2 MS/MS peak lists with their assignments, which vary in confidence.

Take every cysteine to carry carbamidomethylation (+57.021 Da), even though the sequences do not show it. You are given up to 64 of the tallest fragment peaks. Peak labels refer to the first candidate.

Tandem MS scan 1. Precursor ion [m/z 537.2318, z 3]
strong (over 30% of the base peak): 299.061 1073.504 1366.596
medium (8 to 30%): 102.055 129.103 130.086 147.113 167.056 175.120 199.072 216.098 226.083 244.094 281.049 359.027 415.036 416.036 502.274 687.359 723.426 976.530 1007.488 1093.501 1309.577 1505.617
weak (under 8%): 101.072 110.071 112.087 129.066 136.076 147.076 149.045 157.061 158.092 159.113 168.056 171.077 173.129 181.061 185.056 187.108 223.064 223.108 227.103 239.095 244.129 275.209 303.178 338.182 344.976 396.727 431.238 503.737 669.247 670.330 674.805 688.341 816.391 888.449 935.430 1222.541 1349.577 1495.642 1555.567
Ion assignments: -
ID: no peptide assigned

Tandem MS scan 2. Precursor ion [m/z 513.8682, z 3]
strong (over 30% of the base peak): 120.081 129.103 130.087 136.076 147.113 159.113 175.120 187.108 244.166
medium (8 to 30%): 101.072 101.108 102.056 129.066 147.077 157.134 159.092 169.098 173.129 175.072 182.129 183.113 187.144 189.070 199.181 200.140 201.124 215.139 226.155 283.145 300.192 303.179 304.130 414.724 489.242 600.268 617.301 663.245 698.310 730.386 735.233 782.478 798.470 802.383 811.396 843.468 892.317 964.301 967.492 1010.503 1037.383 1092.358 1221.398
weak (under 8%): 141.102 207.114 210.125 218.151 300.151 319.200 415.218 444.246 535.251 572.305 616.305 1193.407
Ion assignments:
- 147.113: y1+
- 218.151: y2+
- 319.200: y3+
- 175.072: b2+
- 735.233: b6+
- 964.301: b9+
- 1092.358: b10+
- 1221.398: b11+
- 129.103: y1-H2O+
- 130.087: y1-NH3+
- 200.140: y2-H2O+
- 201.124: y2-NH3+
- 1037.383: y10-H2O+
- 304.130: b3-H2O+
- 147.077: a2+
- 1193.407: a11+
- 101.072: Imm-Q
- 101.108: Imm-K
- 102.056: Imm-E
- 120.081: Imm-F
- 136.076: Imm-Y
ID: SSFYPDGGDQETAK with a calcium ion in place of two protons (+37.947 Da); the site is not settled [0.90]
Source protein: Bcl-2-associated transcription factor 1 (BCLAF1, Q9NYF8)

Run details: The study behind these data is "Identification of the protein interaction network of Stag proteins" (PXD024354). The analysed material came from Homo sapiens. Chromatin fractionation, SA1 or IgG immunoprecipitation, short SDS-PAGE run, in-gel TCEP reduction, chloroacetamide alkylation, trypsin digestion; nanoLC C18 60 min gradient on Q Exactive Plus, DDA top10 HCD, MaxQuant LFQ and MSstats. The sample was digested using trypsin. Multiply charged fragments may be listed at their singly charged m/z, since the data were charge-deconvoluted.